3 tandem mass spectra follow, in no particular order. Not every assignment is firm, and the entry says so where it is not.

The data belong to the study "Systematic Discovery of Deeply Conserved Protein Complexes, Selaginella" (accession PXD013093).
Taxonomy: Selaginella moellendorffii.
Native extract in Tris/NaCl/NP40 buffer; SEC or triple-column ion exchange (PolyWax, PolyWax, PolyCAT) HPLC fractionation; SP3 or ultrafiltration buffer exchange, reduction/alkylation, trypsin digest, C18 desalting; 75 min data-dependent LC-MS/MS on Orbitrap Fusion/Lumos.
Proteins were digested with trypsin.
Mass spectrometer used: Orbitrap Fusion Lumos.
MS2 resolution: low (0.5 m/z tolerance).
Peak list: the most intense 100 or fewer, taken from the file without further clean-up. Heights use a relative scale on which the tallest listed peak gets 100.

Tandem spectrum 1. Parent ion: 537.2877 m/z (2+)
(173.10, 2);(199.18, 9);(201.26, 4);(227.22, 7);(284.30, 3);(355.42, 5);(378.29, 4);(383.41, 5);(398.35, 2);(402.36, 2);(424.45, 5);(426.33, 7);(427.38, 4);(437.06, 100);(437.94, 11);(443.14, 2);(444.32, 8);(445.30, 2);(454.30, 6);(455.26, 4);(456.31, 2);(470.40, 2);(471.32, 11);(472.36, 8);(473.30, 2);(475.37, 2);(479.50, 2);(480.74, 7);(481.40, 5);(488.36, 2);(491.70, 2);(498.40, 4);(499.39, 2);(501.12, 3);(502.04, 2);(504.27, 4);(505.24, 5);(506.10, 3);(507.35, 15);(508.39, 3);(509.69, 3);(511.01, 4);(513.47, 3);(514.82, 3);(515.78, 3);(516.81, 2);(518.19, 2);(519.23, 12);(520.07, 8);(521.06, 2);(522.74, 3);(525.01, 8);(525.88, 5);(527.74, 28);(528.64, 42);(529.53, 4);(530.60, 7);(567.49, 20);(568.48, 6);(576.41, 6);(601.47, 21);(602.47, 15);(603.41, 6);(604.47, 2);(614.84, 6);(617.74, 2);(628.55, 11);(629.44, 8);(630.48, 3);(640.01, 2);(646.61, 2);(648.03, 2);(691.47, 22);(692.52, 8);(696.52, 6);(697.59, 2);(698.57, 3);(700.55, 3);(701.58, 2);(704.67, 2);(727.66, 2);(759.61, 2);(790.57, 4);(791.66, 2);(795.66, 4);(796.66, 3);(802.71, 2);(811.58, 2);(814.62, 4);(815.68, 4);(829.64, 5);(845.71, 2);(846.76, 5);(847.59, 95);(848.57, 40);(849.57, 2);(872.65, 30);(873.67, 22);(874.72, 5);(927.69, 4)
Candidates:
- IIGVDM[+15.9949]NPAK - leaning, 65%
Explained peaks:
- a2, 199.18
- y2-NH3, 201.26
- b2, 227.22
- b3, 284.30
- a4, 355.42
- b4, 383.41
- b5, 498.40
- prec-H2O^2, 528.64
- y5, 576.41
- y6, 691.47
- y6+i, 692.52
- y7, 790.57
- y7+i, 791.66
- y8, 847.59
- y8+i, 848.57
- b9, 927.69

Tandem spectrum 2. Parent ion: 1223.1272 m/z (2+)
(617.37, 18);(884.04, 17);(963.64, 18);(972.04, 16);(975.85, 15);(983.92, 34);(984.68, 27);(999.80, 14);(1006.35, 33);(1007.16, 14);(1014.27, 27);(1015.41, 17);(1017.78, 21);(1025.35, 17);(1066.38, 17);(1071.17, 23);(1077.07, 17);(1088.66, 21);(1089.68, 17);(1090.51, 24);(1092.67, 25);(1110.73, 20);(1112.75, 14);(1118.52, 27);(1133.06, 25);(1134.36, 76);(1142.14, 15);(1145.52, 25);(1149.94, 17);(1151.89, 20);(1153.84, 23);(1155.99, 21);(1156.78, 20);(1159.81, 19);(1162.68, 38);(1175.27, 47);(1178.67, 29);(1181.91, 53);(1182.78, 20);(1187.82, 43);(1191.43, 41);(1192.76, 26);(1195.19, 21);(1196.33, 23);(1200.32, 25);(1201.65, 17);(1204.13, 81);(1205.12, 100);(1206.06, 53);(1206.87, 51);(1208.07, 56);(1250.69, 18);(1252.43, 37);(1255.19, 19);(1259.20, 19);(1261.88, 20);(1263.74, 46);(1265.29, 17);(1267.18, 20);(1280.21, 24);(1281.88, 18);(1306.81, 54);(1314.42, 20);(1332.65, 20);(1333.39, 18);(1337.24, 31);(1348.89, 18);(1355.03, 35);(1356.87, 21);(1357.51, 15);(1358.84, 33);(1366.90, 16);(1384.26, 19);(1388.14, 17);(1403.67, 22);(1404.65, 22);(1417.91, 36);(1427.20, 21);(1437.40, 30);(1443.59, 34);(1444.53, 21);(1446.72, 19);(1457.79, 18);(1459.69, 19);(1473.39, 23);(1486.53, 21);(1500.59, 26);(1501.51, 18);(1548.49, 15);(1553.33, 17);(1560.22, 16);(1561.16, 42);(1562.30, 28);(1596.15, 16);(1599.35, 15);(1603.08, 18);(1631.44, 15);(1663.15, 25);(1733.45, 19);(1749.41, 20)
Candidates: unknown

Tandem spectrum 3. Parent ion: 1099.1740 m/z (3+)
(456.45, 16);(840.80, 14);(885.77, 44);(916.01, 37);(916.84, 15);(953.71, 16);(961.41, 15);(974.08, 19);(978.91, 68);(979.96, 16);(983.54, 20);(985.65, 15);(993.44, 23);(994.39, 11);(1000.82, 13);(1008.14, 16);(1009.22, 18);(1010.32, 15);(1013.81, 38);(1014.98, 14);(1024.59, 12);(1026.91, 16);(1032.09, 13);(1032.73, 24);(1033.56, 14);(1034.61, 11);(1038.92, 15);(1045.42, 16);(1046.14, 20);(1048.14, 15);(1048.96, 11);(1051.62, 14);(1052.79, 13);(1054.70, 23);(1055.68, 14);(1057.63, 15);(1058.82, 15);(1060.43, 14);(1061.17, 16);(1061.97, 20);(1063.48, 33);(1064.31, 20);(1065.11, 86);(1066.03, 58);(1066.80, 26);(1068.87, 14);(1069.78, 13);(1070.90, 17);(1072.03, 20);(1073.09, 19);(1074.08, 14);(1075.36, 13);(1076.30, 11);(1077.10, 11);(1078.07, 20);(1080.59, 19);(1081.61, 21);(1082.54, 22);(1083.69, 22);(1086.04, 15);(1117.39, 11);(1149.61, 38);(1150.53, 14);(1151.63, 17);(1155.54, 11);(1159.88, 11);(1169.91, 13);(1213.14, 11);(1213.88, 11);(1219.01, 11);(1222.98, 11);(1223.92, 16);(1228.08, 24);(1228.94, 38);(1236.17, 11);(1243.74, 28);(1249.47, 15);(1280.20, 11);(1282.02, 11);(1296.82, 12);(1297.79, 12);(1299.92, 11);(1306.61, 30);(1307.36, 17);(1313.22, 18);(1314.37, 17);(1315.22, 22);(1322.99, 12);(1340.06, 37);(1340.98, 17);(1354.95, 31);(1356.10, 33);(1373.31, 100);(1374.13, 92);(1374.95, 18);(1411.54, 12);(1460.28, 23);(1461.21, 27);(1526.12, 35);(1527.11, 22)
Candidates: no confident match